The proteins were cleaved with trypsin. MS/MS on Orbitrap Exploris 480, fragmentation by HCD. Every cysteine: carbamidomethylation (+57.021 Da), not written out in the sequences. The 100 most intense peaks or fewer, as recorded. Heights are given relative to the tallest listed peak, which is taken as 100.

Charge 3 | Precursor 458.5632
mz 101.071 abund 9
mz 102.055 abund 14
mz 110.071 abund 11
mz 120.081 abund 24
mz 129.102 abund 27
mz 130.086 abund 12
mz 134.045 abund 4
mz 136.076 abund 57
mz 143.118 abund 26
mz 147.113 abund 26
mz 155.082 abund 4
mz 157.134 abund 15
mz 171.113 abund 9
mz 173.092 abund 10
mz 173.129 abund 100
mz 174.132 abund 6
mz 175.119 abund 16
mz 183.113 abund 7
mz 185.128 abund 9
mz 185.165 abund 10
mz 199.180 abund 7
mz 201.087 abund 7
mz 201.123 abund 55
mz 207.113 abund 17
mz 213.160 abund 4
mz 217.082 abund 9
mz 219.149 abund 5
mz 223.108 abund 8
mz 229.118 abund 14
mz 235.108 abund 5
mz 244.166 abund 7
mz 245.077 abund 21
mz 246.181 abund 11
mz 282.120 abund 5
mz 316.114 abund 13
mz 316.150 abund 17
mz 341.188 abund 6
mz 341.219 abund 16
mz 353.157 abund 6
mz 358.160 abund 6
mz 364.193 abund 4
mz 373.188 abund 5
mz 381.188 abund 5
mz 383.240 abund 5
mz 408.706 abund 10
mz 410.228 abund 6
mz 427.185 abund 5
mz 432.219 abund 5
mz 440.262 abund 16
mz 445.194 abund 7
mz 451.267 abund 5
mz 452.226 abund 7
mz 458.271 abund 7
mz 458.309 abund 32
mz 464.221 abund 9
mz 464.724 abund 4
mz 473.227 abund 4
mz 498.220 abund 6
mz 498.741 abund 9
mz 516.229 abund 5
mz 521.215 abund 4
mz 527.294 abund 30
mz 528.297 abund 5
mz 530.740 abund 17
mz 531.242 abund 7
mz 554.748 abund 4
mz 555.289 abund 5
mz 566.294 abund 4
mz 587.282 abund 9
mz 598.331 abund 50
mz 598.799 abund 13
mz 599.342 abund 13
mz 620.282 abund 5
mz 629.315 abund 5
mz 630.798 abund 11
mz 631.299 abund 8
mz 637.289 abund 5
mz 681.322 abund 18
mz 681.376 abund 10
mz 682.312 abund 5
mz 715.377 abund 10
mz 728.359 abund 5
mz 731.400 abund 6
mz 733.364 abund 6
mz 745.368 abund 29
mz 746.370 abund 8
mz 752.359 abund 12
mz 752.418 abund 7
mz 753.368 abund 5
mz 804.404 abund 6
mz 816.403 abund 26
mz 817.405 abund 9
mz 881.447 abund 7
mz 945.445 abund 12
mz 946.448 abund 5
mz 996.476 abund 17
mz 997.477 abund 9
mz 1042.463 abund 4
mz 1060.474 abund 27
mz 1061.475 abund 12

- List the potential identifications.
  ISLDEAM(ox)ASGHVK (prob. 99%)

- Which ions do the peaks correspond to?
  147.113 (y1); 246.181 (y2); 383.240 (y3); 440.262 (y4); 527.294 (y5); 598.331 (y6); 745.368 (y7); 373.188 (y7^2+); 816.403 (y8); 408.706 (y8^2+); 945.445 (y9); 473.227 (y9^2+); 1060.474 (y10); 530.740 (y10^2+); 587.282 (y11^2+); 630.798 (y12^2+); 201.123 (b2); 629.315 (b6); 129.102 (y1-H2O); 130.086 (y1-NH3); 341.188 (y7-CH4SO^2+); 881.447 (y9-CH4SO); 464.221 (y9-H2O^2+); 996.476 (y10-CH4SO); 1042.463 (y10-H2O); 498.741 (y10-CH4SO^2+); 598.799 (y12-CH4SO^2+); 183.113 (b2-H2O); 173.129 (a2); 173.092 (int. EA-CO); 201.087 (int. EA); 217.082 (int. DE-CO); 229.118 (int. LD); 245.077 (int. DE); 282.120 (int. SGH); 316.114 (int. DEA); 316.150 (int. SLD); 353.157 (int. ASGH); 358.160 (int. LDE); 381.188 (int. SGHV); 445.194 (int. SLDE); 102.055 (immonium E); 110.071 (immonium H); 174.132 (a2 isotope); 464.724 (y9-H2O^2+ isotope); 528.297 (y5 isotope); 531.242 (y10^2+ isotope); 631.299 (y12^2+ isotope); 746.370 (y7 isotope); 817.405 (y8 isotope); 946.448 (y9 isotope); 997.477 (y10-CH4SO isotope); 1061.475 (y10 isotope)